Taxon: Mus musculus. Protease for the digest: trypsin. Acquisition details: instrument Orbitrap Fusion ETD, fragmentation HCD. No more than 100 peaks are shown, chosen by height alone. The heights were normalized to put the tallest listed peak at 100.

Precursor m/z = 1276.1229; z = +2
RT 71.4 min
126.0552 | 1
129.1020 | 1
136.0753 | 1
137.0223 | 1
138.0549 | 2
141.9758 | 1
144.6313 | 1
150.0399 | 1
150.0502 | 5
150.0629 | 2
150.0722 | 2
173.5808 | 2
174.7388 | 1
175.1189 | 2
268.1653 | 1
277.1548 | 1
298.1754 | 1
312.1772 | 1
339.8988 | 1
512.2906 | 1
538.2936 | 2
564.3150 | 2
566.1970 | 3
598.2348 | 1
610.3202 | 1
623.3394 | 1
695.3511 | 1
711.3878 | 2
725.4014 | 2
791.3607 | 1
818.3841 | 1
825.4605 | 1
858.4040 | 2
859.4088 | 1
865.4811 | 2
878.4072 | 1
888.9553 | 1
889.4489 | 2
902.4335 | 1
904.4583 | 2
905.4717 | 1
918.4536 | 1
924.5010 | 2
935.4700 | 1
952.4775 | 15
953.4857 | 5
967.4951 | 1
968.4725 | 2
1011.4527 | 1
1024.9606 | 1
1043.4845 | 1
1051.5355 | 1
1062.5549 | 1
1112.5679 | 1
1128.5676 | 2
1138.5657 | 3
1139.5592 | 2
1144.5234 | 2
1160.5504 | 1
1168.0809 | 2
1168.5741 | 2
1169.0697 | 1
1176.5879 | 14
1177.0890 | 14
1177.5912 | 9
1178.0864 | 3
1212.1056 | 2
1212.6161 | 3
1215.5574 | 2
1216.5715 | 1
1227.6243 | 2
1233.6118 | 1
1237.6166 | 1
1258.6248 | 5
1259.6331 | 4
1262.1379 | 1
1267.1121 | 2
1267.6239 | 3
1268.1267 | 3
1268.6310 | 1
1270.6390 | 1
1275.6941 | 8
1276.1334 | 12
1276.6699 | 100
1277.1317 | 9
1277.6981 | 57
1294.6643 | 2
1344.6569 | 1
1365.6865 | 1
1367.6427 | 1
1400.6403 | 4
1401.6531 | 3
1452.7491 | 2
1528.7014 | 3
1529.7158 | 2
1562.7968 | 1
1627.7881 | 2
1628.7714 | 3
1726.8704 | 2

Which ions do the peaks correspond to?
175.1189 y1 +R | 312.1772 y2 +H | 598.2348 y4 +C(+45.99)H | 1043.4845 y8 | 1144.5234 y9 +T | 1215.5574 y10 +A | 1400.6403 y13 +GGA | 1528.7014 y14 +Q | 1176.5879 y22^2+ | 1212.1056 y23^2+ +A | 564.3150 b7 | 711.3878 b8 +F | 924.5010 b10 +NV | 1168.0809 y22-NH3^2+ | 1267.6239 p-NH3^2+ | 1276.1334 p^2+ | 268.1653 internal-PGL | 512.2906 internal-PPGLF | 1168.5741 y22-NH3^2+ isotope | 1169.0697 y22-NH3^2+ 2nd isotope | 1177.0890 y22^2+ isotope | 1177.5912 y22^2+ 2nd isotope | 1178.0864 y22^2+ 3rd isotope | 1212.6161 y23^2+ isotope | 1268.1267 p-NH3^2+ isotope | 1268.6310 p-NH3^2+ 2nd isotope | 1401.6531 y13 isotope | 1529.7158 y14 isotope

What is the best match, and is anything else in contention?
AGAPPGLFNVVQGGAATGQFLC(+45.99)HHR
Reliability: 99%

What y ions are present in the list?
y1, y2, y4, y8, y9, y10, y13, y14, y22 and y23.